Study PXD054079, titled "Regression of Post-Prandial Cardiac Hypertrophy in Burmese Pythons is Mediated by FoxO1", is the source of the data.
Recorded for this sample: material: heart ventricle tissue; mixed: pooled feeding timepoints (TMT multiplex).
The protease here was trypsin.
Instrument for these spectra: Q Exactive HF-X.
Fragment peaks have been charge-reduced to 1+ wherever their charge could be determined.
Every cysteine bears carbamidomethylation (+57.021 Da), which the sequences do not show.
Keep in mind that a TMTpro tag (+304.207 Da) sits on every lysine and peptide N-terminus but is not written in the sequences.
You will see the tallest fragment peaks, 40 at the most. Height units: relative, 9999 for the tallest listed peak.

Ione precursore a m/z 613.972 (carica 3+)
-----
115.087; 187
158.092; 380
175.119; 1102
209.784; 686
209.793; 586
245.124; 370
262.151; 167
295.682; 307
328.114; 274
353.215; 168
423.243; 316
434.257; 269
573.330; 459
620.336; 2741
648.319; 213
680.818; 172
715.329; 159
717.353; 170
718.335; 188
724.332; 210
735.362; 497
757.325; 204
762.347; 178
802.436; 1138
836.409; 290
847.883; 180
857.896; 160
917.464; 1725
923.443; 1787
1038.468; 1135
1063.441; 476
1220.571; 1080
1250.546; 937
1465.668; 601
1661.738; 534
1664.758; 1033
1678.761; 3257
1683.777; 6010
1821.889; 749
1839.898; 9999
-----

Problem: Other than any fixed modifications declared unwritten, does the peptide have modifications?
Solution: Modifications to report: none.

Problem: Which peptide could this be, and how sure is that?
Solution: ERPDDSTDGTSLSR (confident)

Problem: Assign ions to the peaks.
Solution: {"175.119": "y1+", "262.151": "y2+", "620.336": "y6+", "735.362": "y7+", "836.409": "y8+", "923.443": "y9+", "1038.468": "y10+", "1250.546": "y12+", "434.257": "b1+", "295.682": "b2++", "802.436": "b4+", "917.464": "b5+", "1220.571": "b8+", "1465.668": "b11+", "158.092": "y1-NH3+", "245.124": "y2-NH3+", "717.353": "y7-H2O+", "718.335": "y7-NH3+", "573.330": "b2-NH3+", "680.818": "b10-H2O++", "724.332": "b11-H2O++", "1839.898": "parent+", "328.114": "int. PDD"}

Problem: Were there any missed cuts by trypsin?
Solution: It has none.